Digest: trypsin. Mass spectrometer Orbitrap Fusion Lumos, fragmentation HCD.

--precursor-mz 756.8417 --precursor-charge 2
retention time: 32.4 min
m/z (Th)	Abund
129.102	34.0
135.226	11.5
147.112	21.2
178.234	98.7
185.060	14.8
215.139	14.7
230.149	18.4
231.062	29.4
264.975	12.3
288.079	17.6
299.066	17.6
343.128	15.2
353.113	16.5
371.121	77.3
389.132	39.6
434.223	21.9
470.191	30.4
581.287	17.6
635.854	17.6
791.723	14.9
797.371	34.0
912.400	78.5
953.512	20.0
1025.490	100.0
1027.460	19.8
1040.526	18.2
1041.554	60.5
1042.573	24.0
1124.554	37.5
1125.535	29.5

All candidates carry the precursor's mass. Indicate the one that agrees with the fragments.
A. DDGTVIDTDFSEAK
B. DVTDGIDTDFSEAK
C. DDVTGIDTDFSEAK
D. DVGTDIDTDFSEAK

Chosen: A (DDGTVIDTDFSEAK). Count of matched b and y ions: 10 for A, 6 for B, 7 for C and 6 for D.

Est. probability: 0.99
Assigned peaks:
1025.490  y9
912.400  y8
371.121  b4-H2O
389.132  b4
1124.554  y10
129.102  y1-H2O
797.371  y7
470.191  b5-H2O
231.062  b2
434.223  y4
147.112  y1
288.079  b3
581.287  y5